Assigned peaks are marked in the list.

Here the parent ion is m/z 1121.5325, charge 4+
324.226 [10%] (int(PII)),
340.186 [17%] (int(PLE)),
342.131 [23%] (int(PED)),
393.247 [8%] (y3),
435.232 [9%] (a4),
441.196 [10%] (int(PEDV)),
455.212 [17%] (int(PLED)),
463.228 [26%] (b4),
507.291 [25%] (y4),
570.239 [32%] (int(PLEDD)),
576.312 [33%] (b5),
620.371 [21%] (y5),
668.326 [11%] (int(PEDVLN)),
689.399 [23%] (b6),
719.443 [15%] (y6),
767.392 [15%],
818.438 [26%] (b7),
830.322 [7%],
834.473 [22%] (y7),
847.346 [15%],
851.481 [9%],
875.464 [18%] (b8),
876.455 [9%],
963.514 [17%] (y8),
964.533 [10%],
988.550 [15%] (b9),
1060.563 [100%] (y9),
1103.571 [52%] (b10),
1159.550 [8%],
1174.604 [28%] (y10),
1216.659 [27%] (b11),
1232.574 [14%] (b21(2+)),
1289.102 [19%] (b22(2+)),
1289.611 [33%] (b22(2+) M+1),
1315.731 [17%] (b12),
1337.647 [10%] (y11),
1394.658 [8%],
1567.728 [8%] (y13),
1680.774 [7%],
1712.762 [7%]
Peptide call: DHPIILEGLDLVEEDDQFTHM(+15.99)LPLEDDYNPEDVLNVFK
Est. probability: 99%
Modified residues: oxidation on M21
Theoretical neutral mass: 4482.1101 Da
Precursor error: -2.1 ppm
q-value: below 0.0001
Protein match: Pre-mRNA-splicing factor CWC22 homolog (CWC22, Q9HCG8)
Organism: Homo sapiens

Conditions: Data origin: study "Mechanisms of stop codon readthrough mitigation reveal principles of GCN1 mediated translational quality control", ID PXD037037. The study covers Caenorhabditis elegans and Homo sapiens. Digestion protease: trypsin. The instrument was Q Exactive HF, and the fragmentation method was HCD.